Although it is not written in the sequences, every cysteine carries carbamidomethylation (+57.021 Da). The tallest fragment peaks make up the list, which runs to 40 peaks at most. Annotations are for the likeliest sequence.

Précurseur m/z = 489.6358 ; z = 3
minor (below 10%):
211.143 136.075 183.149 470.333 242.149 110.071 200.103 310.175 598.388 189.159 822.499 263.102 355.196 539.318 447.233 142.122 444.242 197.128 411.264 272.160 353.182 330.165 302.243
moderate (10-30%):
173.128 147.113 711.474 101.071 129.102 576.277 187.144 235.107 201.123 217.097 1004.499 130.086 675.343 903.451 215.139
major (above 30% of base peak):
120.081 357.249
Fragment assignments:
y1 147.113
y3 357.249
y4 470.333
y5 598.388
y6 711.474
b2 215.139
y1-H2O 129.102
y1-NH3 130.086
y7-NH3 822.499
b2-H2O 197.128
b4-H2O 355.196
b6-H2O 539.318
a2 187.144
internal SAL 272.160
imm(Q) 101.071
Top candidate: LTSALAAQLQIPIK, probability 90%
Chemical formula: C67H119N17O19; Theoretical neutral mass: 1465.8868 Da; Mass error: -0.8 ppm; Explained intensity: 40%; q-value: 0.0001; Measured neutral mass: 1465.886 Da

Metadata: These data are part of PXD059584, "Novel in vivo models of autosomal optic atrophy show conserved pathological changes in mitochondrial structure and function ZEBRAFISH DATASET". This one is from Danio rerio. Digestion of the proteins employed trypsin. For these measurements the instrument was Q Exactive. The software merged each recognised isotope cluster into one peak at charge 1.